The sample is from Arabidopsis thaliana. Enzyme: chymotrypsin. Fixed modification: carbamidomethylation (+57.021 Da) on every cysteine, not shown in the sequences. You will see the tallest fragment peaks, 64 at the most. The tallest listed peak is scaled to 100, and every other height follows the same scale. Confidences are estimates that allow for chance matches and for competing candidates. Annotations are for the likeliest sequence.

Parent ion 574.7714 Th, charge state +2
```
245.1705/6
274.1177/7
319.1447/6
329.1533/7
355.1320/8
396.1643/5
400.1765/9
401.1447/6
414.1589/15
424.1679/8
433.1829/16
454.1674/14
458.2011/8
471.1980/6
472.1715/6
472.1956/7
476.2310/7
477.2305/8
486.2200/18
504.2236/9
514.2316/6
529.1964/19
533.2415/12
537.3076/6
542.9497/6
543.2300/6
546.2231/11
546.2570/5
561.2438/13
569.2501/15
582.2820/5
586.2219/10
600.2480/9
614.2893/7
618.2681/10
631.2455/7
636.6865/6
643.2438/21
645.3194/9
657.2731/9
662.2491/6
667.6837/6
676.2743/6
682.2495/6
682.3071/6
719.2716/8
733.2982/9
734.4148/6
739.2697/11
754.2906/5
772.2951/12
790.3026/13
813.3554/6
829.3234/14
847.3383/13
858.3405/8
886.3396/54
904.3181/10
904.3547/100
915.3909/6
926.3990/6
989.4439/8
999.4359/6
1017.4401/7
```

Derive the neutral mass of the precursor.
Using (m/z − 1.00728) × 2, the mass is 1147.528 Da.

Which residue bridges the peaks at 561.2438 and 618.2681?
Observed difference: 57.0243. Matching residue: glycine (G). Residue mass: 57.0215.

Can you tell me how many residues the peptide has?
15 residues long.

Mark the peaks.
645.3194 is y8; 319.1447 is b4; 433.1829 is b6; 504.2236 is b7; 561.2438 is b8; 618.2681 is b9; 790.3026 is b11; 847.3383 is b12; 904.3547 is b13; 1017.4401 is b14; 543.2300 is b8-H2O; 600.2480 is b9-H2O; 657.2731 is b10-H2O; 772.2951 is b11-H2O; 829.3234 is b12-H2O; 886.3396 is b13-H2O; 999.4359 is b14-H2O; 989.4439 is a14

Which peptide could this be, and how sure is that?
GGFGGGAGGGDGGIL
Assignment confidence: 0.99

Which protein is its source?
Keratin, type I cytoskeletal 9 (KRT9, P35527, Homo sapiens), residues 135 to 149.

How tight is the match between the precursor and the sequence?
Computed m/z 574.7702, giving +2.1 ppm error.

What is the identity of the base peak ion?
Assignment for m/z 904.3547: b13, i.e. the first 13 residues (GGFGGGAGGGDGG), charge 1+.

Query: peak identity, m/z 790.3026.
The ion b11 gives the peak at m/z 790.3026; it corresponds to the first 11 residues (GGFGGGAGGGD), charge 1+.